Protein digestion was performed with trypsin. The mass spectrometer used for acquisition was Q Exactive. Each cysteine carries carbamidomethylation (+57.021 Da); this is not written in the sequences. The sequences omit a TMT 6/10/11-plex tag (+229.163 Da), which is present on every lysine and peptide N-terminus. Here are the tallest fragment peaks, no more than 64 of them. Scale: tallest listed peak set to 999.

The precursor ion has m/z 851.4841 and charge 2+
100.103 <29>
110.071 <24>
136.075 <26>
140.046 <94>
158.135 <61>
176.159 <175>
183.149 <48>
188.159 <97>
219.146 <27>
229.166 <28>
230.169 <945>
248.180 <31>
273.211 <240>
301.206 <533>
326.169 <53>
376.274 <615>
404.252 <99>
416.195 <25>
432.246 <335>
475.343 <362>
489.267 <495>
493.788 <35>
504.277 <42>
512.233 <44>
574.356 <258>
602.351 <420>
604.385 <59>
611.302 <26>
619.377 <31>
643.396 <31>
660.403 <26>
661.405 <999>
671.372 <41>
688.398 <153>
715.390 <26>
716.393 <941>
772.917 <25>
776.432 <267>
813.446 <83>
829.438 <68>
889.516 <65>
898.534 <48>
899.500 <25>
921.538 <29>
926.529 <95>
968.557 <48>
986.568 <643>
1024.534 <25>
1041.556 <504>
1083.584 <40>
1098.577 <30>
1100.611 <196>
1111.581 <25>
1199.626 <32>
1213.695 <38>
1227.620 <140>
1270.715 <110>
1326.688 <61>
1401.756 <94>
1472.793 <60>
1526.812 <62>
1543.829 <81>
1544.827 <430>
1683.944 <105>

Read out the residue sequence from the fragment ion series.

The 2+ precursor ion, m/z 851.4841, has neutral mass 1700.954 Da.

Starting from water plus a proton (19.018), the y series reads from the C-terminus:
y1 376.274: +357.256 = K(+229.16)
y2 475.343: +99.069 = V
y3 604.385: +129.042 = E
y4 661.405: +57.020 = G
y5 776.432: +115.027 = D
y6 889.516: +113.084 = L/I
y7 986.568: +97.052 = P
y8 1100.611: +114.043 = N
y9 1213.695: +113.084 = L/I
y10 1270.715: +57.020 = G
y11 1401.756: +131.041 = M
What is left from the last y ion to MH+: 300.20 = A with the terminal +229.16

Starting from a proton (1.007), the b series reads from the N-terminus:
b1 301.206: +300.199 = A with the terminal +229.16
b2 432.246: +131.040 = M
b3 489.267: +57.021 = G
b4 602.351: +113.084 = L/I
b5 716.393: +114.042 = N
b6 813.446: +97.053 = P
b7 926.529: +113.083 = L/I
b8 1041.556: +115.027 = D
b9 1098.577: +57.021 = G
b10 1227.620: +129.043 = E
b11 1326.688: +99.068 = V
(MH+ - H2O) less the final b ion: 357.26 = K(+229.16)

So the match is AMGLNPIDGEVK, and its mass works out to 1700.954 Da. These steps cannot tell L from I.

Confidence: secure
Peaks accounted for:
m/z 230.17: whole tag
m/z 273.21: a1
m/z 301.21: b1
m/z 326.17: int. PID
m/z 376.27: y1
m/z 404.25: a2
m/z 416.20: int. MGLN
m/z 432.25: b2
m/z 475.34: y2
m/z 489.27: b3
m/z 493.79: y7(2+)
m/z 512.23: int. PIDGE
m/z 574.36: a4
m/z 602.35: b4
m/z 604.39: y3
m/z 611.30: int. PIDGEV
m/z 643.40: y4-H2O
m/z 661.41: y4
m/z 688.40: a5
m/z 716.39: b5
m/z 776.43: y5
m/z 813.45: b6
m/z 889.52: y6
m/z 898.53: a7
m/z 926.53: b7
m/z 968.56: y7-H2O
m/z 986.57: y7
m/z 1024.53: b8-NH3
m/z 1041.56: b8
m/z 1083.58: y8-NH3
m/z 1098.58: b9
m/z 1100.61: y8
m/z 1199.63: a10
m/z 1213.70: y9
m/z 1227.62: b10
m/z 1270.72: y10
m/z 1326.69: b11
m/z 1401.76: y11